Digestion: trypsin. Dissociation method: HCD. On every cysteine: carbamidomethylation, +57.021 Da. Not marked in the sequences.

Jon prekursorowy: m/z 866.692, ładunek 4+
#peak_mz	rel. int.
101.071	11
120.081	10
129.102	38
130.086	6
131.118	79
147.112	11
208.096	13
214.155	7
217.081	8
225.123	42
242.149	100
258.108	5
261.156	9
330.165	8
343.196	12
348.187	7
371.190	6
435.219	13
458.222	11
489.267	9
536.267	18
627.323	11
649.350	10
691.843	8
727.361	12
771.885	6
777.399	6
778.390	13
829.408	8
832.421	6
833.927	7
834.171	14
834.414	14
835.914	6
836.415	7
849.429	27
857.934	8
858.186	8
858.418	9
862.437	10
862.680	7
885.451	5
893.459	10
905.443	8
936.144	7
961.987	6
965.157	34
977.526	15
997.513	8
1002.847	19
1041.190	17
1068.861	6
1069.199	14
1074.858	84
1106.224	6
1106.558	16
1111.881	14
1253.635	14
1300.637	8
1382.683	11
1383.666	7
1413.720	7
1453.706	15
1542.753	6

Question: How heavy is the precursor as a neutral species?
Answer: Take the m/z, subtract 1.00728, multiply what remains by 4, and you get 3462.739 Da.

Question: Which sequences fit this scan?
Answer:
1. LQTDISELENRELLEQVAEFEKAEITSSNK (near certain)

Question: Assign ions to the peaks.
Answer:
| m/z | ion |
|---|---|
| 147.11 | y_1 |
| 261.16 | y_2 |
| 348.19 | y_3 |
| 435.22 | y_4 |
| 536.27 | y_5 |
| 649.35 | y_6 |
| 778.39 | y_7 |
| 849.43 | y_8 |
| 977.53 | y_9 |
| 489.27 | y_9^2 |
| 1106.56 | y_10 |
| 1253.64 | y_11 |
| 627.32 | y_11^2 |
| 1382.68 | y_12 |
| 691.84 | y_12^2 |
| 1453.71 | y_13 |
| 727.36 | y_13^2 |
| 905.44 | y_16^2 |
| 961.99 | y_17^2 |
| 936.14 | y_24^3 |
| 965.16 | y_25^3 |
| 1002.85 | y_26^3 |
| 1041.19 | y_27^3 |
| 1074.86 | y_28^3 |
| 242.15 | b_2 |
| 343.20 | b_3 |
| 458.22 | b_4 |
| 129.10 | y_1-H2O |
| 130.09 | y_1-NH3 |
| 225.12 | b_2-NH3 |
| 997.51 | b_17-NH3^2 |
| 214.16 | a_2 |
| 862.44 | precursor-NH3^4 |
| 217.08 | TD internal |
| 258.11 | EQ internal |
| 330.17 | TDI internal |
| 371.19 | LEQ internal |
| 101.07 | immonium Q |
| 120.08 | immonium F |
| 862.68 | precursor-NH3^4 M+1 |

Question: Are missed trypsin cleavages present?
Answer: The number of missed sites is 2: after R11 and K22.

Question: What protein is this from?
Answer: Leucine zipper transcription factor-like protein 1 (LZTFL1, Q9NQ48), residues 98 to 127.